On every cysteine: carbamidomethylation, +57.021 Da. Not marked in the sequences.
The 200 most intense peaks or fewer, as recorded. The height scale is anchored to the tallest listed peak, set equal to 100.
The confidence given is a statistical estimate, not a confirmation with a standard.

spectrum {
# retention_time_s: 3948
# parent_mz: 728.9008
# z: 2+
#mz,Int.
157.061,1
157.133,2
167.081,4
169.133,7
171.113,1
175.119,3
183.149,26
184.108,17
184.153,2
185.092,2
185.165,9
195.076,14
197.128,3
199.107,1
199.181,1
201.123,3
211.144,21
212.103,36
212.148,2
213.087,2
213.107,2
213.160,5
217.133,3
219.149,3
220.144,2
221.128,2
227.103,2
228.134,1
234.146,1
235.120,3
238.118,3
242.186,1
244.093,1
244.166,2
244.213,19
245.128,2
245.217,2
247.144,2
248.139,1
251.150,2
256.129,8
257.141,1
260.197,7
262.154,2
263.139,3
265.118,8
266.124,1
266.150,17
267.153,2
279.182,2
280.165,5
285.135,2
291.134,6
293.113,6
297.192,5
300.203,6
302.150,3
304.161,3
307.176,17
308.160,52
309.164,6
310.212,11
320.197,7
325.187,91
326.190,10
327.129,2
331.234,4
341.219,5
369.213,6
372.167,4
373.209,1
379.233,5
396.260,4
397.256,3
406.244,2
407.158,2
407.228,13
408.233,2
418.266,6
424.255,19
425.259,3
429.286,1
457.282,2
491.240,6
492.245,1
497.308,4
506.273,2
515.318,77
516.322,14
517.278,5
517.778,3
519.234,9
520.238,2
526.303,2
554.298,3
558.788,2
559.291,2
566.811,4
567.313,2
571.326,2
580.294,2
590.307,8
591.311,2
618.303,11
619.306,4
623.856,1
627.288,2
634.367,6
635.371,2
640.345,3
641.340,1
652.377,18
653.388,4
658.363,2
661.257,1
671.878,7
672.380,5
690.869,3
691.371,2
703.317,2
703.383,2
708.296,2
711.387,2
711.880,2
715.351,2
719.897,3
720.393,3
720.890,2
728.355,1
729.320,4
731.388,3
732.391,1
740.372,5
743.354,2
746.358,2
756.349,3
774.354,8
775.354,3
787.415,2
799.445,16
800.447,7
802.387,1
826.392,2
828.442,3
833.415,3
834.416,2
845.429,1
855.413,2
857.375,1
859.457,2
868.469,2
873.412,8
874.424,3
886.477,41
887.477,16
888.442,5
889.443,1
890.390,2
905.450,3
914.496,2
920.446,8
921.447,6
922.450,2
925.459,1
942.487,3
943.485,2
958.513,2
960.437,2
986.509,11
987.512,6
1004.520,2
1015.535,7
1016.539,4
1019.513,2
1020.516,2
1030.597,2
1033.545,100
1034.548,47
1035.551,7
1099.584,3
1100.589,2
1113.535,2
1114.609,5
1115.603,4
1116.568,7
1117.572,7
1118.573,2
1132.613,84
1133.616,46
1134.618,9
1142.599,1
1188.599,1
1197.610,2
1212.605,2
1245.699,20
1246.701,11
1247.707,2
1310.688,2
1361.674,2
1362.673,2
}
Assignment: NPIVFSFHPSALK
How sure: 99%
Mods: none
Formula: C70H105N17O17
Theoretical neutral mass: 1455.7874 Da
Matched intensity: 74%
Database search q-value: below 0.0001
Labelled peaks:
260.197: y2+
331.234: y3+
418.266: y4+
515.318: y5+
652.377: y6+
799.445: y7+
886.477: y8+
1033.545: y9+
517.278: y9++
1132.613: y10+
566.811: y10++
1245.699: y11+
671.878: y12++
212.103: b2+
325.187: b3+
424.255: b4+
571.326: b5+
942.487: b8+
1197.610: b11+
1310.688: b12+
242.186: y2-H2O+
497.308: y5-H2O+
634.367: y6-H2O+
868.469: y8-H2O+
1015.535: y9-H2O+
1114.609: y10-H2O+
195.076: b2-NH3+
307.176: b3-H2O+
308.160: b3-NH3+
406.244: b4-H2O+
407.228: b4-NH3+
554.298: b5-NH3+
640.345: b6-H2O+
787.415: b7-H2O+
925.459: b8-NH3+
184.108: a2+
297.192: a3+
396.260: a4+
719.897: parent-H2O++
167.081: int. PS-H2O
183.149: int. PI-CO
185.092: int. PS
185.165: int. IV-CO
211.144: int. PI
213.160: int. IV
219.149: int. VF-CO
235.120: int. HP
238.118: int. PSA-H2O
247.144: int. VF
256.129: int. PSA
257.141: int. FH-CO
285.135: int. FH
310.212: int. PIV
369.213: int. PSAL
372.167: int. SFH
457.282: int. PIVF
519.234: int. FSFH
184.153: int. PI-CO isotope
212.148: int. PI isotope
213.107: b2+ isotope
309.164: b3-NH3+ isotope
326.190: b3+ isotope
408.233: b4-NH3+ isotope
425.259: b4+ isotope
516.322: y5+ isotope
517.778: y9++ isotope
520.238: int. FSFH isotope
567.313: y10++ isotope
635.371: y6-H2O+ isotope
672.380: y12++ isotope
720.393: parent-H2O++ isotope
720.890: parent-H2O++ 2nd isotope
800.447: y7+ isotope
887.477: y8+ isotope
943.485: b8+ isotope
1016.539: y9-H2O+ isotope
1034.548: y9+ isotope
1035.551: y9+ 2nd isotope
1115.603: y10-H2O+ isotope
1133.616: y10+ isotope
1134.618: y10+ 2nd isotope
1246.701: y11+ isotope
1247.707: y11+ 2nd isotope

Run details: The specimen is from Entamoeba histolytica HM-1:IMSS. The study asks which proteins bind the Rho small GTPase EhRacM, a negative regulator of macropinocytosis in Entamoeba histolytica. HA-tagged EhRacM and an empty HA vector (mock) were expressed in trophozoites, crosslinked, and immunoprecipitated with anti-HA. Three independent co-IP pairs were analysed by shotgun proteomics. Digestion protease: trypsin. Data were collected on Orbitrap Fusion Lumos.